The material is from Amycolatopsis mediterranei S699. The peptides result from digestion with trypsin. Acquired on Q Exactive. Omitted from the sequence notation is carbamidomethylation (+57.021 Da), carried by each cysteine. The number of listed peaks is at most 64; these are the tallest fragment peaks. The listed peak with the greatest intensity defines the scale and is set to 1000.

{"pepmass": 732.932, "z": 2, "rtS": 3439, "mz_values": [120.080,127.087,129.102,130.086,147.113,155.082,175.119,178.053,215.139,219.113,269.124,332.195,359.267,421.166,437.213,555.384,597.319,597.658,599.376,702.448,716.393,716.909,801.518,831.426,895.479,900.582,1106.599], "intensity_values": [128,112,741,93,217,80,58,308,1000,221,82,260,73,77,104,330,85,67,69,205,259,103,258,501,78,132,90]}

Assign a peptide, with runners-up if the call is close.
GPGGPAQVVFPVLVK
Match probability: 0.99
Competing matches: none

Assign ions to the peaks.
120.080 (imm(F)); 127.087 (a2); 129.102 (y1-H2O); 130.086 (y1-NH3); 147.113 (y1); 155.082 (b2); 269.124 (b4); 359.267 (y3); 437.213 (b6); 555.384 (y5); 702.448 (y6); 801.518 (y7); 900.582 (y8); 1106.599 (b12)